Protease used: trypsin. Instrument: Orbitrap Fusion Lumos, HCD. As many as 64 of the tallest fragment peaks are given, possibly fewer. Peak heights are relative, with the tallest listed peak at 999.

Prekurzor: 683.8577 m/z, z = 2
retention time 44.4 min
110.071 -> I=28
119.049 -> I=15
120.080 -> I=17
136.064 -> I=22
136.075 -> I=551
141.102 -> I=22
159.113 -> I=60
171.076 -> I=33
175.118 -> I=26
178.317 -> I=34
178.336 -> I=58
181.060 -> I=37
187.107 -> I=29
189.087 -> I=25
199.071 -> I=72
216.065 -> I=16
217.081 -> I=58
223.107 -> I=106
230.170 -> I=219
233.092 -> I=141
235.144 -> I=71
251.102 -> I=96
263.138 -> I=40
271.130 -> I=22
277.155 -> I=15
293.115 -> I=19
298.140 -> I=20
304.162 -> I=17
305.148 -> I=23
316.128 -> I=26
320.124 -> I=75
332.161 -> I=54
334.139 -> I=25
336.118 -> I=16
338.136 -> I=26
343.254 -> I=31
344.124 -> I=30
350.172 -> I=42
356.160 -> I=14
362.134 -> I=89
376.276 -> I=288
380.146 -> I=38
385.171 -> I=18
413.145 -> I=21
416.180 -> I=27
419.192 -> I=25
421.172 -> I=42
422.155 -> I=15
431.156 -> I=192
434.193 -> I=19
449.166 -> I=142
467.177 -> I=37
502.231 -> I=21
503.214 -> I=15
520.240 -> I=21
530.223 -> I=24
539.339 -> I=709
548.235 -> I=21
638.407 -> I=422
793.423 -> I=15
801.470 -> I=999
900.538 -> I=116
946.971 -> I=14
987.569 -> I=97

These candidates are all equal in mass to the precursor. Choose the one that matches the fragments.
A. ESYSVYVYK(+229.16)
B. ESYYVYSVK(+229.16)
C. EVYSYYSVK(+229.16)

ESYSVYVYK(+229.16), labeled A. b and y ions with a match: 9 for A, 4 for B and 1 for C.

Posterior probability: 99%
Assigned peaks:
136.075 imm Y
159.113 internal-SV-28
187.107 internal-SV
189.087 a2
199.071 b2-18
217.081 b2
223.107 internal-SY-28
230.170 whole tag
233.092 internal-SY-18
235.144 internal-VY-28
251.102 internal-SY
263.138 internal-VY
320.124 internal-SYS-18
332.161 internal-YSV-18
338.136 internal-SYS
350.172 internal-YSV
362.134 b3-18
376.276 y1
380.146 b3
449.166 b4-18
467.177 b4
539.339 y2
548.235 b5-18
638.407 y3
801.470 y4
900.538 y5
987.569 y6